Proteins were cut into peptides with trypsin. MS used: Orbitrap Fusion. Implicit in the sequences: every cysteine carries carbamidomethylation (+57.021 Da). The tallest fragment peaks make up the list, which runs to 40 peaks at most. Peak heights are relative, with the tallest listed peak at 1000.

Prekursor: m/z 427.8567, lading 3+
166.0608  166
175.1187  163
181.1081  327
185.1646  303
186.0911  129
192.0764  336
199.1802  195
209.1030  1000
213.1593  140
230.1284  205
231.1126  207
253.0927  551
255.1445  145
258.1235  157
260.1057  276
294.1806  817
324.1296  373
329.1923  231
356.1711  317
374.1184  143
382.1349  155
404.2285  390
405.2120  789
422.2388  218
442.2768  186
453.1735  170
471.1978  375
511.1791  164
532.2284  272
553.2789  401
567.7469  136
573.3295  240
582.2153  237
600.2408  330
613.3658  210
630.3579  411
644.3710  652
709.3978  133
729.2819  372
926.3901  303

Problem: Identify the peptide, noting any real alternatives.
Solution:
- FAHDEEMQFK: 0.99

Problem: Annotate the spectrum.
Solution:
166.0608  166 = none
175.1187  163 = none
181.1081  327 = none
185.1646  303 = none
186.0911  129 = none
192.0764  336 = none
199.1802  195 = none
209.1030  1000 = none
213.1593  140 = none
230.1284  205 = none
231.1126  207 = none
253.0927  551 = none
255.1445  145 = none
258.1235  157 = none
260.1057  276 = none
294.1806  817 = y2
324.1296  373 = int AHD
329.1923  231 = none
356.1711  317 = b3
374.1184  143 = int DEE
382.1349  155 = int HDE
404.2285  390 = y3-H2O
405.2120  789 = y3-NH3
422.2388  218 = y3
442.2768  186 = none
453.1735  170 = int AHDE
471.1978  375 = b4
511.1791  164 = int HDEE
532.2284  272 = y8++
553.2789  401 = y4
567.7469  136 = y9++
573.3295  240 = none
582.2153  237 = none
600.2408  330 = b5
613.3658  210 = none
630.3579  411 = none
644.3710  652 = none
709.3978  133 = none
729.2819  372 = b6
926.3901  303 = y7

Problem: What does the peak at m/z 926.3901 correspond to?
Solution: The peak at m/z 926.3901 comes from y7, that is, the last 7 residues (DEEMQFK), charge 1+.

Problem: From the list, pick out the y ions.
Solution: y2, y3, y4, y7, y8 and y9.